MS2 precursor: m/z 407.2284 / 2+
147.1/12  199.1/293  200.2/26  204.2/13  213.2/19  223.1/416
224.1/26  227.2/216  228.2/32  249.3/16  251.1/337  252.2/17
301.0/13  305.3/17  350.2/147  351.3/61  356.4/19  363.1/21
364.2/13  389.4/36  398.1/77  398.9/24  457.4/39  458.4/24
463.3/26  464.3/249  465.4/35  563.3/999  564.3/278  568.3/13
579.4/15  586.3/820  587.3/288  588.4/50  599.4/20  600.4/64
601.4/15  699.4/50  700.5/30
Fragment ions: {"y1": 147.1, "y4": 464.3, "y5": 563.3, "b2": 251.1, "b3": 350.2, "b4": 463.3, "a2": 223.1, "y4 isotope": 465.4, "y5 isotope": 564.3}
Interpretation: SYVIFGK, probability 50%; or SYVLFGK, probability 50%
These differ only by I and L, which have the same mass.

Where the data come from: The study's record names Bathymodiolus thermophilus and Bathymodiolus azoricus. Experimental condition: material: gill tissue. Digestion of the proteins employed trypsin. Fragment masses are of low resolution, good to about 0.5 m/z.